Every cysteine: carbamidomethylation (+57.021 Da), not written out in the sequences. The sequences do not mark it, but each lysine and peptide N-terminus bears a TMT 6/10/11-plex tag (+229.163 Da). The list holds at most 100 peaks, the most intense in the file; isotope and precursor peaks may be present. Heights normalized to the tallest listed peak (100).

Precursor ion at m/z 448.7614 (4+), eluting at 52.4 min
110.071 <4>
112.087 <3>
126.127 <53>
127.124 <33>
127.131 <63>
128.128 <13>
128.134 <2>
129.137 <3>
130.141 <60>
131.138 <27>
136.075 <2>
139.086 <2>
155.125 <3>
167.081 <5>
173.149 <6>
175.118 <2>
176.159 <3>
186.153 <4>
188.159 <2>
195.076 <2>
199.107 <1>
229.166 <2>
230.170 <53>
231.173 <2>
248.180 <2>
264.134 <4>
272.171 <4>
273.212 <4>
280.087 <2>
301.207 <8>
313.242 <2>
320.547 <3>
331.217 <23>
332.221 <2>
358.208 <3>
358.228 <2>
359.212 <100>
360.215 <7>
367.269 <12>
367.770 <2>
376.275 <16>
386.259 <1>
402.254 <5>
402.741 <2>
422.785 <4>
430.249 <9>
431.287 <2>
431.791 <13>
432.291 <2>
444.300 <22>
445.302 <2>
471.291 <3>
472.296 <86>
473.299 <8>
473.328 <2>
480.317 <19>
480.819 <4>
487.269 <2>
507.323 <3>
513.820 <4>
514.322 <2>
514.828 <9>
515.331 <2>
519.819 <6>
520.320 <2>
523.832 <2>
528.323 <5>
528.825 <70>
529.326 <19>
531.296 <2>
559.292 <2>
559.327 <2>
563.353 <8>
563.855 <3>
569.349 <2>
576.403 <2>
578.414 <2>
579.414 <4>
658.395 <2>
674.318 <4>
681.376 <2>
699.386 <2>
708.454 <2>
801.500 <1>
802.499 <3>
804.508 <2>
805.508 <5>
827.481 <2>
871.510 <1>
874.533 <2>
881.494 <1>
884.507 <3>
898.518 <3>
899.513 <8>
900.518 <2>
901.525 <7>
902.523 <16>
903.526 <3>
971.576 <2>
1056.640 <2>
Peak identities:
359.212 → b1
472.296 → b2
127.131 → reporter ion
130.141 → reporter ion
230.170 → whole tag
126.127 → reporter ion
127.124 → reporter ion
131.138 → reporter ion
331.217 → a1
444.300 → a2
480.317 → y4^2+
376.275 → y1
431.791 → y3^2+
128.128 → reporter ion
367.269 → y2^2+
514.828 → y5-98^2+
473.299 → b2 iso1
563.353 → y6-98^2+
360.215 → b1 iso1
480.819 → y4^2+ iso1
422.785 → y3-18^2+
320.547 → y4^3+
563.855 → y6-98^2+ iso1
129.137 → reporter ion
231.173 → whole tag iso1
367.770 → y2^2+ iso1
569.349 → b3
432.291 → y3^2+ iso1
445.302 → a2 iso1
332.221 → a1 iso1
515.331 → y5-98^2+ iso1
128.134 → reporter ion
First choice: ELPPS[+79.9663]PEKK (almost certain, 99%)
Mass error: +0.7 ppm | Share of listed intensity explained: 69% | Bonds covered: 7 of 8 | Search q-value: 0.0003 | Protein match: Microtubule-associated protein 4 (MAP4, P27816) | Residues: 692-700

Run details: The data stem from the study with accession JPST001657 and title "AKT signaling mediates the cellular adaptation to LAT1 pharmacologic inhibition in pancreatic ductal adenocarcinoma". The sample originates from Homo sapiens. Protein cleavage by trypsin. Note that the instrument was Q Exactive.